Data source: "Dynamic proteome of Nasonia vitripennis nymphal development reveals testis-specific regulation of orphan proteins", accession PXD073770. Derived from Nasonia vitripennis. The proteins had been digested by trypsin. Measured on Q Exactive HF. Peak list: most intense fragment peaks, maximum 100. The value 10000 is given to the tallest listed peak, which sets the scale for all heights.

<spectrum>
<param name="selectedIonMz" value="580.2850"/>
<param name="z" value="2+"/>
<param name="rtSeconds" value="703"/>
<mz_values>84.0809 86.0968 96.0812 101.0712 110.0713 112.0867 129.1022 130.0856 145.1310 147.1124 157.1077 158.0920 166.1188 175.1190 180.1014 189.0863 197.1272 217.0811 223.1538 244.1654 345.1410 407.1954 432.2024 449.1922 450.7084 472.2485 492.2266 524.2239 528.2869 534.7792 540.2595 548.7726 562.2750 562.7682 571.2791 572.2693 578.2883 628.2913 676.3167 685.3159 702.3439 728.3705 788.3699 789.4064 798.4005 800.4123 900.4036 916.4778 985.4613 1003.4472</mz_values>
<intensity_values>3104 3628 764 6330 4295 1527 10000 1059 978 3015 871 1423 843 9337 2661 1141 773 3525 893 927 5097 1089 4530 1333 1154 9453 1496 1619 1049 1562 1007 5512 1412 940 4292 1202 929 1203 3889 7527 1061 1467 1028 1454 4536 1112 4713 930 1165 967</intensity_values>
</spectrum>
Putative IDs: {"SEQIGGRPC[+57.0215]R": 0.99}
Formula: C45H78N18O16S
Monoisotopic mass: 1158.5564 Da
Share of listed intensity explained: 53%
Bond coverage: 6 of 9
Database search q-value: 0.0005
Source protein: protein acetyllysine N-acetyltransferase (100113582, A0A7M7QQM5)
Residues: 168-177
Organism: Nasonia vitripennis
Observed mass: 1158.555 Da
Identified fragments: {"472.2485": "y(8)^2+", "175.1190": "y(1)", "685.3159": "y(6)-17", "101.0712": "imm(Q)", "345.1410": "b(3)", "798.4005": "y(7)-17", "432.2024": "y(3)", "571.2791": "p-18^2+", "86.0968": "imm(L/I)", "217.0811": "b(2)", "112.0867": "imm(R-17)", "728.3705": "b(7)", "158.0920": "y(1)-17", "628.2913": "y(5)-17", "572.2693": "b(6)", "985.4613": "b(9)", "189.0863": "a(2)", "702.3439": "y(6)", "157.1077": "y(1)-18"}